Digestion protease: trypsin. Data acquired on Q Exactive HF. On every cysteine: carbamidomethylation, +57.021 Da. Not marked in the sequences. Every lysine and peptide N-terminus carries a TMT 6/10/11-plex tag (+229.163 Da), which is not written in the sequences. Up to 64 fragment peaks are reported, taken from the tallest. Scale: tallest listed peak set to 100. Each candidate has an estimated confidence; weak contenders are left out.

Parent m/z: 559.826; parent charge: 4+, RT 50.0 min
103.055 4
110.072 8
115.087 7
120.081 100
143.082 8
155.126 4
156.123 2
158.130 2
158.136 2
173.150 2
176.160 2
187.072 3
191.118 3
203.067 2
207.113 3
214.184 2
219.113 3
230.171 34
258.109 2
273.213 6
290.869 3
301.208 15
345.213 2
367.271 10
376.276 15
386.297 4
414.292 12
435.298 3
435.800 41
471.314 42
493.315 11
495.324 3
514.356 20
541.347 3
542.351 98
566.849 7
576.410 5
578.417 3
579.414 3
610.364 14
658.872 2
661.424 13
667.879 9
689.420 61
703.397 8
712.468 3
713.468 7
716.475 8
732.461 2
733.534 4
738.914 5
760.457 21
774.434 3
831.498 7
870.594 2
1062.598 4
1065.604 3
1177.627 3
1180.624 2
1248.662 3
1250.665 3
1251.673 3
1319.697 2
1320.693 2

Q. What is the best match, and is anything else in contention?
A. {"AIGAFAAADSFDHKK": 0.99}

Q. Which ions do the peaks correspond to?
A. 120.081 = immonium F; 542.351 = b4; 689.420 = b5; 471.314 = b3; 435.800 = y3++; 230.171 = whole tag; 760.457 = b6; 514.356 = a4; 376.276 = y1; 301.208 = b1; 610.364 = y6++; 661.424 = a5; 414.292 = b2; 493.315 = y4++; 367.271 = y2++; 667.879 = y7++; 703.397 = y8++; 110.072 = immonium H; 143.082 = int. AA; 115.087 = int. AA-CO; 566.849 = y5++; 831.498 = b7; 273.213 = a1; 738.914 = y9++; 386.297 = a2; 733.534 = y2; 219.113 = int. AF; 290.869 = y3+++; 187.072 = int. AD; 495.324 = int. HK; 191.118 = int. AF-CO; 774.434 = y10++; 658.872 = y7-H2O++; 732.461 = a6; 258.109 = int. AAD; 870.594 = y3; 203.067 = int. DS

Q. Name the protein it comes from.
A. Parvalbumin alpha (Pvalb, P32848), residues 15 to 29.